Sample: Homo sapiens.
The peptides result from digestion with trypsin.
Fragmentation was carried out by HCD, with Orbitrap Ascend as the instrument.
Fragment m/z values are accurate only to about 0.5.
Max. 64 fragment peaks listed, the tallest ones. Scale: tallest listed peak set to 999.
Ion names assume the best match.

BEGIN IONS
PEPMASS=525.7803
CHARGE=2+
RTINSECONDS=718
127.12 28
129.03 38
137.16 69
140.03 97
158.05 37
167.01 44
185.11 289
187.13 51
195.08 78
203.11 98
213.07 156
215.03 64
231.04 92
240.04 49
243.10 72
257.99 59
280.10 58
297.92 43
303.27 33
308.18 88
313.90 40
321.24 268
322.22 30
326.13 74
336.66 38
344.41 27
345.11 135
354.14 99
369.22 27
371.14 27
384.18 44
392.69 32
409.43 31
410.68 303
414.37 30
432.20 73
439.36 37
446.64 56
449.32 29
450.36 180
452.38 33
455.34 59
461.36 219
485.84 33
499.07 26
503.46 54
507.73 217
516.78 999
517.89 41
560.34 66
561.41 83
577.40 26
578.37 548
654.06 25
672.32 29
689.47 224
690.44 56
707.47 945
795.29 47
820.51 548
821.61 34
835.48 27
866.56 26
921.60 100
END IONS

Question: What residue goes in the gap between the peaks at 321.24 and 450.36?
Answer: Difference 129.12, in line with glutamate (E) (residue mass 129.04).

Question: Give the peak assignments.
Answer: 185.11: y1; 321.24: y2; 450.36: y3; 578.37: y4; 707.47: y5; 354.14: y5(2+); 820.51: y6; 410.68: y6(2+); 921.60: y7; 461.36: y7(2+); 231.04: b2; 344.41: b3; 866.56: b7; 303.27: y2-H2O; 560.34: y4-H2O; 561.41: y4-NH3; 689.47: y5-H2O; 213.07: b2-H2O; 326.13: b3-H2O; 455.34: b4-H2O; 203.11: a2; 516.78: prec-H2O(2+); 821.61: y6 M+1

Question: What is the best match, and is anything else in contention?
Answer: ETIEQEK[Label:13C(6)15N(2)]R[Label:13C(6)15N(4)]
Est. probability: 0.99

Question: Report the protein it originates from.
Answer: Thymosin beta-10 (TMSB10, P63313), residues 33 to 40.

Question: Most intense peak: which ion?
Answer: m/z 516.78 corresponds to prec-H2O(2+), i.e. the whole peptide after loss of water.

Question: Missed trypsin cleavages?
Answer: It has none.

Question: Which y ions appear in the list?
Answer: y1, y2, y3, y4, y5, y6 and y7.